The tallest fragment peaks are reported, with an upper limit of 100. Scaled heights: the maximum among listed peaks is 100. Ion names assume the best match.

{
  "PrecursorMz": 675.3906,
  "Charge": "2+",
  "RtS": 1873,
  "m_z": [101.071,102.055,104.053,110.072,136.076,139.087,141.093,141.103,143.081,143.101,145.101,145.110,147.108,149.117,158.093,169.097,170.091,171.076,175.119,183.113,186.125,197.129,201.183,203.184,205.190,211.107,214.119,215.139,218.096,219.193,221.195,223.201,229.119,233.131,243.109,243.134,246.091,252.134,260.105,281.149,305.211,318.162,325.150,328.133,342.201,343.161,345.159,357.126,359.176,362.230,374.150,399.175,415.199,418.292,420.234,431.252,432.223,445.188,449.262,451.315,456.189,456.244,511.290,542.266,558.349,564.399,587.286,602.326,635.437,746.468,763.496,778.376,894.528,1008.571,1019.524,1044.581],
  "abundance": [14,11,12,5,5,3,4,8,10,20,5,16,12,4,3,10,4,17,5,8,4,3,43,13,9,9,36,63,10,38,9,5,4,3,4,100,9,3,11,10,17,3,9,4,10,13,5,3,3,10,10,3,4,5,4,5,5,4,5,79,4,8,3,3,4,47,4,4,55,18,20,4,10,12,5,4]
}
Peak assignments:
* 451.315 = y1
* 564.399 = y2
* 635.437 = y3
* 763.496 = y4
* 894.528 = y5
* 1008.571 = y6
* 243.134 = b2
* 342.201 = b3
* 456.244 = b4
* 587.286 = b5
* 746.468 = y4-NH3
* 215.139 = a2
* 186.125 = VN-CO internal
* 211.107 = EV-H2O internal
* 214.119 = VN internal
* 218.096 = NM-CO internal
* 229.119 = EV internal
* 246.091 = NM internal
* 260.105 = MQ internal
* 325.150 = EVN-H2O internal
* 343.161 = EVN internal
* 345.159 = VNM internal
* 374.150 = NMQ internal
* 445.188 = NMQA internal
* 101.071 = imm. Q
* 102.055 = imm. E
* 104.053 = imm. M
* 305.211 = intact tag
Likeliest peptide: LEVNMQALK(+304.21)
Conf.: 0.99
Theoretical neutral mass: 1348.7691 Da
Bond coverage: 7 of 8
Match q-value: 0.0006
Precursor neutral mass: 1348.767 Da
Stretches of unproven order: L1-E2

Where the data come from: The digesting enzyme was trypsin. The peptides were measured on Q Exactive.